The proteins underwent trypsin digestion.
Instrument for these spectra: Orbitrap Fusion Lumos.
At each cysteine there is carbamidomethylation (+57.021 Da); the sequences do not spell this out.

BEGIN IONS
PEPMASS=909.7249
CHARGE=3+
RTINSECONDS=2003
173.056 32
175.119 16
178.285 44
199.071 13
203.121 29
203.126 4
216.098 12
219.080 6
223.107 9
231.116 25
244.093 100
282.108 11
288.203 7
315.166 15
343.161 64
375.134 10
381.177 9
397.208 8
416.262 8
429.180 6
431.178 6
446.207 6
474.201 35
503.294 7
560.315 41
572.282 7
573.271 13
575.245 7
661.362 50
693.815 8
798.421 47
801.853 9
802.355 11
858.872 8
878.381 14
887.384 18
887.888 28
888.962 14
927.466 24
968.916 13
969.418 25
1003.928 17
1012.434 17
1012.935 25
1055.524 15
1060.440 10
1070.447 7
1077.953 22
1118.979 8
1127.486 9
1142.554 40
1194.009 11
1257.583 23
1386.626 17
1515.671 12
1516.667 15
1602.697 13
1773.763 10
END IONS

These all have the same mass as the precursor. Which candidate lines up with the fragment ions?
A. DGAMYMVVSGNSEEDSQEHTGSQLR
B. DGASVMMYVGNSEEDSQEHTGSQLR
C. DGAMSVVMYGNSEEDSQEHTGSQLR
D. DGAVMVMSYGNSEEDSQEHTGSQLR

Which one? D, DGAVMVMSYGNSEEDSQEHTGSQLR.

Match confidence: 99%
Fragment ions:
- b3, 244.093
- b4, 343.161
- y6, 661.362
- y7, 798.421
- y5, 560.315
- y10, 1142.554
- b5, 474.201
- b2, 173.056
- VM-CO internal, 203.121
- y16++ iso1, 887.888
- VM internal, 231.116
- y18++ iso1, 1012.935
- y17++ iso1, 969.418
- y8, 927.466
- y11, 1257.583
- y19++, 1077.953
- y16++, 887.384
- y18-NH3++, 1003.928
- y12, 1386.626
- y18++, 1012.434
- y1, 175.119
- y9, 1055.524
- y13 iso1, 1516.667
- a4, 315.166
- y16-H2O++, 878.381
- y17++, 968.916
- b6, 573.271
- y14, 1602.697
- a3, 216.098
- y13, 1515.671
- y14++ iso1, 802.355
- y16, 1773.763
- y20++, 1127.486
- y14++, 801.853
- y15++, 858.872
- y20-NH3++, 1118.979
- y3, 416.262
- y12++, 693.815
- y4, 503.294
- y2, 288.203
- MS internal, 219.080
- a5, 446.207